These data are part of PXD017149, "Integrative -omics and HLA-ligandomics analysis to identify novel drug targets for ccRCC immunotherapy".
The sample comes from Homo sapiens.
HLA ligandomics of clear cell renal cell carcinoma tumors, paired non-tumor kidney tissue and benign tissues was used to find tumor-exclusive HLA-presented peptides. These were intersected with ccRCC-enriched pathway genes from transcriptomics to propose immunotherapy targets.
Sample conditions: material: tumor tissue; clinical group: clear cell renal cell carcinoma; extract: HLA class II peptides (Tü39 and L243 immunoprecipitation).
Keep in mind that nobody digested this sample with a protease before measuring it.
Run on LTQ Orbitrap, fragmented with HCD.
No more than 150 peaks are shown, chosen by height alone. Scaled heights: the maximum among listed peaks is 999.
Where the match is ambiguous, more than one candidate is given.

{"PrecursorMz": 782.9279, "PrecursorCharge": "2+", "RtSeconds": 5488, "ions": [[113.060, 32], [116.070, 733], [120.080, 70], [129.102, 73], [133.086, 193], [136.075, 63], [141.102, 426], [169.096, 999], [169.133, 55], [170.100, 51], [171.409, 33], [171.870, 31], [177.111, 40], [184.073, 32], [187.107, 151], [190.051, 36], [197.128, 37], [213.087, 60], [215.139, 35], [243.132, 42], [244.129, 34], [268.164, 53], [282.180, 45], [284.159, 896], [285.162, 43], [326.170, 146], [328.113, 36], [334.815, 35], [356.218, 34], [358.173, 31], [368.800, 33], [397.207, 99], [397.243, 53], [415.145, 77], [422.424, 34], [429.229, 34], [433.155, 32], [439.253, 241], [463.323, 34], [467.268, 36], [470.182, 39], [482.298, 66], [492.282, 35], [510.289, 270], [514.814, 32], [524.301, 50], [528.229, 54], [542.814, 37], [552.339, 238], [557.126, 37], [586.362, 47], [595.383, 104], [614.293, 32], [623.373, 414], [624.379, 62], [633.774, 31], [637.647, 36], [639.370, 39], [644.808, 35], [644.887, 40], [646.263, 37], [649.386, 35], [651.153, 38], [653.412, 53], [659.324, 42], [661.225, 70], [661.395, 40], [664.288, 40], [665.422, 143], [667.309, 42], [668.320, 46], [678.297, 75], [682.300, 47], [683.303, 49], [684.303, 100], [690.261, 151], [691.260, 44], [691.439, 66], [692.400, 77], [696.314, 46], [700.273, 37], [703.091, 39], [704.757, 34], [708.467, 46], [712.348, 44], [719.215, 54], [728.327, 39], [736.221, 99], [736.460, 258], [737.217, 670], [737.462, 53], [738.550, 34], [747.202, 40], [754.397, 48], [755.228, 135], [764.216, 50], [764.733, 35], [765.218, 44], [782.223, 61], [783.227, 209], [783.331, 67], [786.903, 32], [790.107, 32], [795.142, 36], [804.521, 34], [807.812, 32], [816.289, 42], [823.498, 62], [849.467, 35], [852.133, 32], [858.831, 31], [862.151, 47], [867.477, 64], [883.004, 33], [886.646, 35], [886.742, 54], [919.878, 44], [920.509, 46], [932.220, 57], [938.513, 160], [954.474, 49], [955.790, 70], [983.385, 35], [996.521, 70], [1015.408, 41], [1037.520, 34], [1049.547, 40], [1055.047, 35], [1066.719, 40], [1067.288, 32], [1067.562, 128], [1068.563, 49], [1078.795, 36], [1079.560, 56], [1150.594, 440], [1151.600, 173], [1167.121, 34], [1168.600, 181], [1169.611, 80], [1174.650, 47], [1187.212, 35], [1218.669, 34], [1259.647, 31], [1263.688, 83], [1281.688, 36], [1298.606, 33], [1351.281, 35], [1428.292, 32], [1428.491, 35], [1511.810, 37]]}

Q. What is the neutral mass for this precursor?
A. Multiplying (m/z − 1.00728) by 2 gives a neutral mass of 1563.841 Da.

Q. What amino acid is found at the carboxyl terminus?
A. It is proline (P).

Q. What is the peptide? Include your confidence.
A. {"APVELILSDETLPAP": "secure, 99%"}

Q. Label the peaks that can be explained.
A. 116.070 y(1), 141.102 a(2), 169.096 b(2), 169.133 int PV-28, 170.100 b(2) 13C, 187.107 y(2), 197.128 int PV, 215.139 int TL, 243.132 int EL, 268.164 b(3), 282.180 int LPA, 284.159 y(3), 285.162 y(3) 13C, 326.170 int PVE, 356.218 int ELI, 397.207 b(4), 397.243 y(4), 429.229 int ILSD, 433.155 int SDET, 439.253 int PVEL, 482.298 a(5), 492.282 b(5)-18, 510.289 b(5), 552.339 int PVELI, 595.383 a(6), 623.373 b(6), 624.379 b(6) 13C, 665.422 int PVELIL, 708.467 a(7), 736.460 b(7), 737.462 b(7) 13C, 920.509 b(9)-18, 938.513 b(9), 1049.547 b(10)-18, 1067.562 b(10), 1068.563 b(10) 13C, 1150.594 b(11)-18, 1151.600 b(11)-18 13C, 1168.600 b(11), 1169.611 b(11) 13C, 1263.688 b(12)-18, 1281.688 b(12)

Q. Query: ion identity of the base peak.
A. m/z: 169.096 | Ion: b(2) | Description: the first 2 residues (AP), charge 1+

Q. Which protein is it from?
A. Alpha-1B-glycoprotein (A1BG, P04217), residues 295 to 309.